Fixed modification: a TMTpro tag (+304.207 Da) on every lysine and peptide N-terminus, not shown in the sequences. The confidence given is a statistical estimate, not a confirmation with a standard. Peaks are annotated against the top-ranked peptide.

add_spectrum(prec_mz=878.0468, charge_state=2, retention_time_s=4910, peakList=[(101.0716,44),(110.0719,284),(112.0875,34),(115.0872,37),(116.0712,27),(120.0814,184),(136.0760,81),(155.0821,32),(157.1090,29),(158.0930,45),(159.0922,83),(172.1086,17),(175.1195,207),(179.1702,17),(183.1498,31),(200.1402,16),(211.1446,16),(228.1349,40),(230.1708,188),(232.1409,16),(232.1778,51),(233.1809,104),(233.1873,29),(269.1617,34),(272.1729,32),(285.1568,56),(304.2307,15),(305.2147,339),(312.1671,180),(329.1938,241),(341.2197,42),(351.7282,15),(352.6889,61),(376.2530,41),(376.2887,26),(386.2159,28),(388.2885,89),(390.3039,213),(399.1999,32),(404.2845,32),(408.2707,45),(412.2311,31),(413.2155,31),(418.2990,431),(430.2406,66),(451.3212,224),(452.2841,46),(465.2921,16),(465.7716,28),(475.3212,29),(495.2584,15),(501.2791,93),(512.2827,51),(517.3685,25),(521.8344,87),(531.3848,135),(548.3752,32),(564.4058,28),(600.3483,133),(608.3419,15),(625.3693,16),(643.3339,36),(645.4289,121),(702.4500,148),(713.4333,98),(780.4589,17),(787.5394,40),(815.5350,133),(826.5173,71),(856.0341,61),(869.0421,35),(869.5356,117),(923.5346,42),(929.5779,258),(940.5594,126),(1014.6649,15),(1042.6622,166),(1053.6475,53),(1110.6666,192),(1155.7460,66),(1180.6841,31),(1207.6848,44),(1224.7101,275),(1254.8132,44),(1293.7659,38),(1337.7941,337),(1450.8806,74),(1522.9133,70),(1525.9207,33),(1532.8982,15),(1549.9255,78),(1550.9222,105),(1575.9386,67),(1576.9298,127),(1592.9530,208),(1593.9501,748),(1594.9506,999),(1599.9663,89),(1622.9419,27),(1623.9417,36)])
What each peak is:
175.1195  y1 +R
232.1409  y2 +G
329.1938  y3 +P
430.2406  y4 +T
501.2791  y5 +A
600.3483  y6 +V
713.4333  y7 +I
826.5173  y8 +I
940.5594  y9 +N
1053.6475  y10 +I
1110.6666  y11 +G
1224.7101  y12 +N
1337.7941  y13 +L
418.2990  b1 +L
531.3848  b2 +L
645.4289  b3 +N
702.4500  b4 +G
815.5350  b5 +I
929.5779  b6 +N
1042.6622  b7 +I
1155.7460  b8 +I
1254.8132  b9 +V
157.1090  y1-18
158.0930  y1-17
312.1671  y3-17
412.2311  y4-18
413.2155  y4-17
923.5346  y9-17
1207.6848  y12-17
390.3039  a1
787.5394  a5
1014.6649  a7
869.0421  prec-18^2
869.5356  prec-17^2
155.0821  PG internal
200.1402  LN-28 internal
228.1349  LN internal
285.1568  LNG internal
341.2197  INI internal
399.1999  NGIN internal
112.0875  imm(R-17)
305.2147  cleaved tag
Suggested sequence: LLNGINIIVATPGR
Est. probability: 99%
Mods: only the fixed ones
Calculated monoisotopic mass: 1754.0739 Da
Share of listed intensity explained: 49%
Cleavages seen: 13 of 13
Measured neutral mass: 1754.079 Da

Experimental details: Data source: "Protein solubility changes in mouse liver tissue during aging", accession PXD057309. The sample derives from Mus musculus. Sample details: run type: fraction series; material: liver; fraction: 22. Peptides were produced with trypsin as the protease. Instrument: Orbitrap Exploris 480, HCD.